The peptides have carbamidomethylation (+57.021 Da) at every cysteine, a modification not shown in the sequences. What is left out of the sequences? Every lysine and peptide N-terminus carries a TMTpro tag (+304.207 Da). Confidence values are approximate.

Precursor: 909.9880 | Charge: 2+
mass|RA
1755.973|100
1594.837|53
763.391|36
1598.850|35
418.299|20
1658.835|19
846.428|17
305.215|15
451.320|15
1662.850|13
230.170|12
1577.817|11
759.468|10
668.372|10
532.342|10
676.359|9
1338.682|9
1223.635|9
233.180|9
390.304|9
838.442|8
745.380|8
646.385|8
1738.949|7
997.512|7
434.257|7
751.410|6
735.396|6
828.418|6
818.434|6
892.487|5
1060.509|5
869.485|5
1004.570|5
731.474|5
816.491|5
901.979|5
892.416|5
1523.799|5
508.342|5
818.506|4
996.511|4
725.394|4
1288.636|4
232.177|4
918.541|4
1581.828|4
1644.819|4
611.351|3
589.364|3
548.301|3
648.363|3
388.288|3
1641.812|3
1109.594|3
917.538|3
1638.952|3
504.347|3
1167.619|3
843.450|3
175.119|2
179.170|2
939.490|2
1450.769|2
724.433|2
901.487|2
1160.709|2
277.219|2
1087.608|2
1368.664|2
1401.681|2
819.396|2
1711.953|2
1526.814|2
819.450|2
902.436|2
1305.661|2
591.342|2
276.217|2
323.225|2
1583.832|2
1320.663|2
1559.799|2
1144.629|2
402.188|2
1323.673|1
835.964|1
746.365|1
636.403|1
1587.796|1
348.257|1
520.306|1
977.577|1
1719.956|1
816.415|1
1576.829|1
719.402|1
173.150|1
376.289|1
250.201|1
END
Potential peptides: {"LNGGLGTSM[Oxidation]GCK": 0.99}
Modifications: oxidation on M9 | Chemical formula: C63[13C]14H133N17[15N]4O24S2 | Monoisotopic mass: 1817.9625 Da | Precursor mass error: -0.6 ppm | Intensity explained: 25% | Bond coverage: 11 of 11 | Protein: UTP--glucose-1-phosphate uridylyltransferase (UGP2, A0A9F5J0M0) | Protein positions: 141-152 | Taxon: Python bivittatus | Order taken from the database: none
Peak identities: 418.30 (b1) | 305.22 (tag ion) | 451.32 (y1) | 759.47 (b5) | 668.37 (y3) | 532.34 (b2) | 1223.64 (y10-CH4SO) | 390.30 (a1) | 838.44 (y5-CH4SO) | 646.39 (b4) | 751.41 (y4-CH4SO) | 1060.51 (y7) | 1004.57 (b8) | 731.47 (a5) | 816.49 (b6) | 996.51 (y7-CH4SO) | 611.35 (y2) | 589.36 (b3) | 1109.59 (y8-CH4SO) | 917.54 (b7) | 504.35 (a2) | 939.49 (y6-CH4SO) | 1087.61 (b9-CH4SO) | 1368.66 (b11) | 1401.68 (y11) | 902.44 (y5) | 1144.63 (b10-CH4SO)

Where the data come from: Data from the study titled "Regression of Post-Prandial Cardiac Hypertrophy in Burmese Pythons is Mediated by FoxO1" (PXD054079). Origin (species): Python bivittatus. Recorded for this sample: material: heart ventricle tissue; mixed: pooled feeding timepoints (TMT multiplex). Digestion of the proteins employed trypsin. The spectra were recorded on Q Exactive HF-X. Fragment m/z values are singly charged equivalents where a charge could be assigned, and as recorded otherwise.